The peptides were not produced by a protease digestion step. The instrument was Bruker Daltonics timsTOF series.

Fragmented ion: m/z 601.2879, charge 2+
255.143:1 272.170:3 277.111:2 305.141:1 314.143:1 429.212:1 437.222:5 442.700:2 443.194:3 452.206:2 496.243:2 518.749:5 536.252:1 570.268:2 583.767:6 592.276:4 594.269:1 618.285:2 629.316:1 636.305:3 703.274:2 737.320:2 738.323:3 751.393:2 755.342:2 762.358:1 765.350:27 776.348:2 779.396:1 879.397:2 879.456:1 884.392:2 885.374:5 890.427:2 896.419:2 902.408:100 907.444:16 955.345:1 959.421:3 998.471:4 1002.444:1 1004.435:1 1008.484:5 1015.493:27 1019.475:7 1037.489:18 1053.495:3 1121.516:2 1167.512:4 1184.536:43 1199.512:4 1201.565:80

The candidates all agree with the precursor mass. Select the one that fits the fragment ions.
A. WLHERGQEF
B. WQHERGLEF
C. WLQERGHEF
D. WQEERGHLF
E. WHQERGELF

The answer is A, WLHERGQEF.

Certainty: 0.99
Fragment annotation: 272.170 = a2+ | 437.222 = b3+ | 442.700 = y7-H2O++ | 443.194 = y7-NH3++ | 518.749 = b8++ | 592.276 = parent-H2O++ | 636.305 = y5+ | 751.393 = a6+ | 762.358 = b6-NH3+ | 765.350 = y6+ | 779.396 = b6+ | 879.456 = a7+ | 884.392 = y7-H2O+ | 885.374 = y7-NH3+ | 890.427 = b7-NH3+ | 902.408 = y7+ | 907.444 = b7+ | 998.471 = y8-NH3+ | 1015.493 = y8+ | 1019.475 = b8-NH3+ | 1201.565 = parent+